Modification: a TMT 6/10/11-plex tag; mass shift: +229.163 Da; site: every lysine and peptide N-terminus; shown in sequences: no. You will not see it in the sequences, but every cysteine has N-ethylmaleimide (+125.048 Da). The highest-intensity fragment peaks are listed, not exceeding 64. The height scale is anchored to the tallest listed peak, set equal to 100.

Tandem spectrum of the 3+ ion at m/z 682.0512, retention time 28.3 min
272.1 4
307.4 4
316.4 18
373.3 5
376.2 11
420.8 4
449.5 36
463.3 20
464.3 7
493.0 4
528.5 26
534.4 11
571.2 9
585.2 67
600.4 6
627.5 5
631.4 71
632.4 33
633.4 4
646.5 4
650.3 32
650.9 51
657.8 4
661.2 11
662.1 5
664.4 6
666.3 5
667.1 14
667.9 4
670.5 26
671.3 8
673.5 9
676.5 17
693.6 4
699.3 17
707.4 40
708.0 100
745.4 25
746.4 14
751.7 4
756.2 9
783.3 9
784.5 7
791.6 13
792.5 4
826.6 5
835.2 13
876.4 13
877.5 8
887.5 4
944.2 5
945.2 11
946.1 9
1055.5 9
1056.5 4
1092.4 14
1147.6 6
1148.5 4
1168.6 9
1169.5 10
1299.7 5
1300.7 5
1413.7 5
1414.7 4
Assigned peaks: 376.2 [y1], 463.3 [y2], 534.4 [y3], 631.4 [y4], 316.4 [y4^2+], 745.4 [y5], 373.3 [y5^2+], 876.4 [y6], 1147.6 [y9], 449.5 [b6^2+], 493.0 [b7^2+], 1055.5 [b8], 528.5 [b8^2+], 1168.6 [b9], 585.2 [b9^2+], 1299.7 [b10], 650.3 [b10^2+], 1413.7 [b11], 707.4 [b11^2+], 756.2 [b12^2+], 791.6 [b13^2+], 835.2 [b14^2+], 464.3 [y2 13C], 632.4 [y4 13C], 746.4 [y5 13C], 877.5 [y6 13C], 1056.5 [b8 13C], 1148.5 [y9 13C], 1300.7 [b10 13C], 1414.7 [b11 13C]
Candidate: RPIS(fo)ADSAIMNPASK (0.80)
Observed mass: 2043.132 Da

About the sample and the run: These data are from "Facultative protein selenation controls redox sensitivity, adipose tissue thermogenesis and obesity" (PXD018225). Species sampled: Mus musculus. Protease: trypsin. For these measurements the instrument was LTQ Orbitrap Velos and fragmentation was done by CID. Fragment masses are of low resolution, good to about 0.5 m/z.